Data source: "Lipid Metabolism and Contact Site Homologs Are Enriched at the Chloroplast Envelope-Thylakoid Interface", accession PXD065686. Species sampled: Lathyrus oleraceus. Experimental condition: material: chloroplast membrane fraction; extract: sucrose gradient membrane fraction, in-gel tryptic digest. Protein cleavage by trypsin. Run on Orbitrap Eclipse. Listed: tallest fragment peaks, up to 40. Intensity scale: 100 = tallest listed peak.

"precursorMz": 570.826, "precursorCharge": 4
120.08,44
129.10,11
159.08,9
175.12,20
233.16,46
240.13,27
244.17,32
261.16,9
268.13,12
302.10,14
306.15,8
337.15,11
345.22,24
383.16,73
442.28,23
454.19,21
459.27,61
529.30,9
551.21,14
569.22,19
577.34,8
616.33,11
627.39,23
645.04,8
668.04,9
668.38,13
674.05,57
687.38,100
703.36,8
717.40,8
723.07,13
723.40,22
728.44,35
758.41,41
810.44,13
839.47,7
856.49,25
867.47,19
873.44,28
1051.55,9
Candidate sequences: {"LFSVERPAGLGPSLQTGKPAVR": "90%"}
PTMs: none | Matched intensity: 39% | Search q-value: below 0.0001 | Precursor neutral mass: 2279.275 Da | Residues whose order the peaks leave open: V4-G11, P12-L14, G17-K18, A20-V21
What each peak is: y20^3 674.05, a2 233.16, imm F 120.08, y7 728.44, y8 856.49, y3 345.22, y4 442.28, y6 627.39, y21^3 iso1 723.40, y1 175.12, y21^3 723.07, b2 261.16, y19^3 645.04, y11^2 577.34, y8-NH3 839.47